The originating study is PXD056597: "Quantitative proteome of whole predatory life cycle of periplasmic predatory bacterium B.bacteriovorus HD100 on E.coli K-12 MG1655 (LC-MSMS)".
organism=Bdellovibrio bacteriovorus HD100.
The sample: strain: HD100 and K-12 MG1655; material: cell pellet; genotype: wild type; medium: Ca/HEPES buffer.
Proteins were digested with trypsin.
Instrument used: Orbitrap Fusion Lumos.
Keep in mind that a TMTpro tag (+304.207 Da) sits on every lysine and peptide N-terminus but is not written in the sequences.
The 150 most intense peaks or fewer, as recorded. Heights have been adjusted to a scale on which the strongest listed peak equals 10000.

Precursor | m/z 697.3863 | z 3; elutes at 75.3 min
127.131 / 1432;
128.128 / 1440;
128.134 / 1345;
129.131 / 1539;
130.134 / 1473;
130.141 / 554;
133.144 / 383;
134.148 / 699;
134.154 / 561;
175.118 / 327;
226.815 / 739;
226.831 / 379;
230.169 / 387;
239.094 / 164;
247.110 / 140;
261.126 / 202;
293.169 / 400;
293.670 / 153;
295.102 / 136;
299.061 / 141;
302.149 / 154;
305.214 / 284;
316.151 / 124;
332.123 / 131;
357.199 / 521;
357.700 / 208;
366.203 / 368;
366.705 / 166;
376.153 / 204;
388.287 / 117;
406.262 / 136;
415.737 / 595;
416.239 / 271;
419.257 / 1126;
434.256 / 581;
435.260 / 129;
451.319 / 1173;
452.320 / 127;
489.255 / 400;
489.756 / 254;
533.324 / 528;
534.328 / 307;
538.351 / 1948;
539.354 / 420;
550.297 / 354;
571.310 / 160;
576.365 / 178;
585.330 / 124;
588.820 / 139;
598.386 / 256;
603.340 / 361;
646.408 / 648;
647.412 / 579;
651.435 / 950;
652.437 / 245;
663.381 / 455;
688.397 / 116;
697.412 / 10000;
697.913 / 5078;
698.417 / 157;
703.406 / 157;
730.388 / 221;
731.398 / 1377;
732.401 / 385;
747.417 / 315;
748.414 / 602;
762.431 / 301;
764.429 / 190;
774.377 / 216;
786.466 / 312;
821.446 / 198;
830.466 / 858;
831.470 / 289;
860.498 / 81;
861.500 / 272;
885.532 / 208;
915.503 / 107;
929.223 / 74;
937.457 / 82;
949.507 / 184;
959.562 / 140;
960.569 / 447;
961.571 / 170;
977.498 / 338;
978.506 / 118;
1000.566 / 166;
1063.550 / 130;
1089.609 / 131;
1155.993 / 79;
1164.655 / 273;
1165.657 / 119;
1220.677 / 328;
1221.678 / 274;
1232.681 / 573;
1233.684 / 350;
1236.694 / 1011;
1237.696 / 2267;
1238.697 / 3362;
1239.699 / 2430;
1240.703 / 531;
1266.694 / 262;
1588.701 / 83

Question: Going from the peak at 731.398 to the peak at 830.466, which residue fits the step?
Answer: The observed gap, 99.068, agrees with the residue mass of valine (V), 99.068.

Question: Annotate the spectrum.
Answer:
451.319  y1 +K
538.351  y2 +S
651.435  y3 +I
885.532  y5 +SF
1000.566  y6 +D
419.257  b1 +N
603.340  b3 +PS
731.398  b4 +Q
830.466  b5 +V
977.498  b6 +M(+15.99)
585.330  b3-H2O
703.406  a4
316.151  internal LDS
376.153  internal M(+15.99)LD
305.214  intact tag
127.131  tag reporter
128.128  tag reporter
128.134  tag reporter
129.131  tag reporter
130.134  tag reporter
130.141  tag reporter
133.144  tag reporter
134.148  tag reporter
134.154  tag reporter
452.320  y1 isotope
539.354  y2 isotope
652.437  y3 isotope
732.401  b4 isotope
831.470  b5 isotope
978.506  b6 isotope

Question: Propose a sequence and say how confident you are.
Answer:
  NPSQVM(+15.99)LDSFISK | 99%
Another precursor seems to contribute: NMLTGQNLESTFK (3+), giving b2 550.297, y2 598.386, b3 663.381, b4 764.429, y4 786.466, b5 821.446, y5 915.503, b6 949.507, b7 1063.550